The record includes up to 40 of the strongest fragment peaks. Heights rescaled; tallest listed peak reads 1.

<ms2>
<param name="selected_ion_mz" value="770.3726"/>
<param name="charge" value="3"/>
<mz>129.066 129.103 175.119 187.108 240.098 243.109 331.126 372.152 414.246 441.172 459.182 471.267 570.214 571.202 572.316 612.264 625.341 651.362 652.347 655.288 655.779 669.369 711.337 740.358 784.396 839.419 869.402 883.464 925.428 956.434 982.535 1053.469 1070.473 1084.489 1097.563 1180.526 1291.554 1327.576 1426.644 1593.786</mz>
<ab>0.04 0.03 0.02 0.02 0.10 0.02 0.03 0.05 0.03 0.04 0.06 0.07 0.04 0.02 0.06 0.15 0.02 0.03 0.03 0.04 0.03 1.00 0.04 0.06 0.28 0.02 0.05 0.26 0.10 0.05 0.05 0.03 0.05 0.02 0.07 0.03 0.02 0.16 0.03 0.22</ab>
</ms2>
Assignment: (+42.01)-SQNSEKPPSSQDVVDPTGPAAR
Certainty: 0.99
Modifications: acetylation on the N-terminus
Calculated mass: 2308.0931 Da
Error: +1.2 ppm
Backbone bonds with an ion: 13 of 21
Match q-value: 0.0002
Protein: Cyclin-dependent kinase 10 (LOC113501891, A0A7E5WE59)
Position in protein: 2-23
Measured neutral mass: 2308.096 Da
Residues whose order the peaks leave open: S1-N3, E5-K6, P7-S10, P19-A21
Ions assigned:
* 175.12 = y1
* 240.10 = b2-H2O
* 243.11 = internal QN
* 331.13 = internal NSE
* 372.15 = b3
* 414.25 = y4
* 441.17 = b4-H2O
* 459.18 = b4
* 471.27 = y5
* 570.21 = b5-H2O
* 571.20 = b5-NH3
* 572.32 = y6
* 612.26 = internal PPSSQD
* 651.36 = y7-H2O
* 652.35 = y7-NH3
* 655.29 = b12-H2O^2+
* 655.78 = b12-NH3^2+
* 669.37 = y7
* 740.36 = y15-NH3^2+
* 784.40 = y8
* 869.40 = b16^2+
* 883.46 = y9
* 982.54 = y10
* 1084.49 = b10
* 1097.56 = y11
* 1327.58 = b12
* 1426.64 = b13
* 1593.79 = y16

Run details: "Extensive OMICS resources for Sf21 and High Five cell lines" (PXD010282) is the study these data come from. Species in the dataset: Spodoptera frugiperda and Trichoplusia ni. Recorded for this sample: strain: High Five; material: cells; extract: tryptic peptides, high pH reversed-phase prefractionated; method: MaxQuant Andromeda peak list, HCD FTMS. Cleaved with trypsin. Charge deconvolution was applied to those fragments whose charge was readable.